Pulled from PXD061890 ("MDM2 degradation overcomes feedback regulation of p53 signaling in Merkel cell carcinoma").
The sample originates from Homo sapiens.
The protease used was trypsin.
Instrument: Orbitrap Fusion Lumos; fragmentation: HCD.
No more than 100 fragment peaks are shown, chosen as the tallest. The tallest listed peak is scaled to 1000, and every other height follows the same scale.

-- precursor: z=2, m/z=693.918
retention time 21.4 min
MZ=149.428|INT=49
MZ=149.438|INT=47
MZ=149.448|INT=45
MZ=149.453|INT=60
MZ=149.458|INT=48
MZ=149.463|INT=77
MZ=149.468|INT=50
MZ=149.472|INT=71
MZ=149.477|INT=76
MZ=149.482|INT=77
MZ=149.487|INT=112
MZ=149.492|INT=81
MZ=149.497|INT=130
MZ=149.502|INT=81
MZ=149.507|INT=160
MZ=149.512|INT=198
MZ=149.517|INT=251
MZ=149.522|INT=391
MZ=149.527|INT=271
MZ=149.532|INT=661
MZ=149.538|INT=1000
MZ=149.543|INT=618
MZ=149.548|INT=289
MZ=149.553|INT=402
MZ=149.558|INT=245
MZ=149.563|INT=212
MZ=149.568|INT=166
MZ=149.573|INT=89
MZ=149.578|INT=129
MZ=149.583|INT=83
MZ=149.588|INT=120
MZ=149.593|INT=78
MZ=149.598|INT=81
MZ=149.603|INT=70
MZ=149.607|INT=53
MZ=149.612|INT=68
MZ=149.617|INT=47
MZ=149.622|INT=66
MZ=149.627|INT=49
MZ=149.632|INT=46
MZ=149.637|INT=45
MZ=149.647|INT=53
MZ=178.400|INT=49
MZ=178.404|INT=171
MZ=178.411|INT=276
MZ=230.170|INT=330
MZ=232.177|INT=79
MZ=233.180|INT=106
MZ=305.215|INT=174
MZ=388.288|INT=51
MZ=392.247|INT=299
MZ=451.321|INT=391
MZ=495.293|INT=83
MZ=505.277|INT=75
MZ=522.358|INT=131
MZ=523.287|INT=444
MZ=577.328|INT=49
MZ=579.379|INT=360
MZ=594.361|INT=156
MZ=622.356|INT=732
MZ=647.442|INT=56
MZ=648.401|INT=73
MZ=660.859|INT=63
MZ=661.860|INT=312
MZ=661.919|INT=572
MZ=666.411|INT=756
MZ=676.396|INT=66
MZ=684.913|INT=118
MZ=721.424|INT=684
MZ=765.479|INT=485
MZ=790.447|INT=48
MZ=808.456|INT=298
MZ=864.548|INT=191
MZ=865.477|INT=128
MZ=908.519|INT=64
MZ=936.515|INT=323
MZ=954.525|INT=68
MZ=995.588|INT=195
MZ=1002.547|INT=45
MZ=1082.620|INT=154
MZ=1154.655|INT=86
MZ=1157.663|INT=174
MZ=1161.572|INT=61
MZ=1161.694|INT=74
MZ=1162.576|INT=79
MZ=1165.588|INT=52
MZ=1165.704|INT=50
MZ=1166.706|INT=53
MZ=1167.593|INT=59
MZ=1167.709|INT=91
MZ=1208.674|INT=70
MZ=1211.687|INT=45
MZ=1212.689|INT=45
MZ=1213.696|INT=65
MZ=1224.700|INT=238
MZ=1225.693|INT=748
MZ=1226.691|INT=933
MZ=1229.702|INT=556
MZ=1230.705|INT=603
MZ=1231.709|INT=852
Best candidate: [+304.2071]-SMVVSGAK[+304.2071]
Chance of being right: 99%
Mods: a TMTpro tag on the N-terminus and a TMTpro tag on K8
Monoisotopic mass: 1385.8198 Da
Backbone bonds with an ion: 7 of 7
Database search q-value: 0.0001
Order taken from the database: none
Labelled peaks: 451.32 -> y1, 522.36 -> y2, 579.38 -> y3, 666.41 -> y4, 765.48 -> y5, 864.55 -> y6, 995.59 -> y7, 392.25 -> b1, 523.29 -> b2, 622.36 -> b3, 721.42 -> b4, 808.46 -> b5, 865.48 -> b6, 936.52 -> b7, 648.40 -> y4-H2O, 505.28 -> b2-H2O, 790.45 -> b5-H2O, 495.29 -> a2, 594.36 -> a3, 908.52 -> a7, 684.91 -> p-H2O^2, 305.22 -> cleaved tag